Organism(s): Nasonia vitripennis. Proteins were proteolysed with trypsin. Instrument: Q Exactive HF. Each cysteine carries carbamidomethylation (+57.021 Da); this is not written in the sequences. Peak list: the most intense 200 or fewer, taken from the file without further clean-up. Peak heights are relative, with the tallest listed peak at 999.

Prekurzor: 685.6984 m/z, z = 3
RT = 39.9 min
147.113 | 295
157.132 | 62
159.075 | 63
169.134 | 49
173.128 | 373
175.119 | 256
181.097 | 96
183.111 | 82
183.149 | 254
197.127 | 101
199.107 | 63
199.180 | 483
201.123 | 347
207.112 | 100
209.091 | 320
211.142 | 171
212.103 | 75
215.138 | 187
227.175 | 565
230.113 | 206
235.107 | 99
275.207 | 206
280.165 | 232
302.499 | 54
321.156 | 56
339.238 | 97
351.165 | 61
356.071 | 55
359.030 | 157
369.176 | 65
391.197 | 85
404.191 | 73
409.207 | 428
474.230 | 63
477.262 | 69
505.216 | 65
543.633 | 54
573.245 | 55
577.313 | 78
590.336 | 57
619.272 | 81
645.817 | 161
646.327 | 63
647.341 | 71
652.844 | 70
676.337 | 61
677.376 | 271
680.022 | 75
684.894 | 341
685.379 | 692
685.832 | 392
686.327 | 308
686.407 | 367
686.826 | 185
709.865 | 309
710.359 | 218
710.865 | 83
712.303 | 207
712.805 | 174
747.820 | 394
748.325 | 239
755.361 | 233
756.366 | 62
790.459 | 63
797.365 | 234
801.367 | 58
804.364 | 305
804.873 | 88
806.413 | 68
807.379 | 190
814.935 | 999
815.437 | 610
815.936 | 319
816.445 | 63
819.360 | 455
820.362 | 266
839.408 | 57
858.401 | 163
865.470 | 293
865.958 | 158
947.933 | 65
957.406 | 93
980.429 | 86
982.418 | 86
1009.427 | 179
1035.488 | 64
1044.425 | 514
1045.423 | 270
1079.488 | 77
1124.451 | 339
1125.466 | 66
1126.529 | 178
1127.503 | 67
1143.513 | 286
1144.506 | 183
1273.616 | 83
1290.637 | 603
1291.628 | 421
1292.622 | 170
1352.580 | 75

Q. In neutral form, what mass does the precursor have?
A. The neutral mass is 2054.073 Da, from (m/z − 1.00728) × 3.

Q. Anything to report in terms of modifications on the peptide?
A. No modification to report.

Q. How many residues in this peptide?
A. Length: 18 residues.

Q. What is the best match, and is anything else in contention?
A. {"EPVTPIKPCENLSLSDKK": 0.99}

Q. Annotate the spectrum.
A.
147.113  y1+
275.207  y2+
477.262  y4+
677.376  y6+
790.459  y7+
1290.637  y11+
645.817  y11++
709.865  y12++
814.935  y14++
865.470  y15++
1273.616  y11-NH3+
806.413  y14-NH3++
209.091  b2-H2O+
409.207  b4-H2O+
199.107  a2+
680.022  precursor-NH3+++
339.238  int. PIK
815.437  y14++ isotope
815.936  y14++ 2nd isotope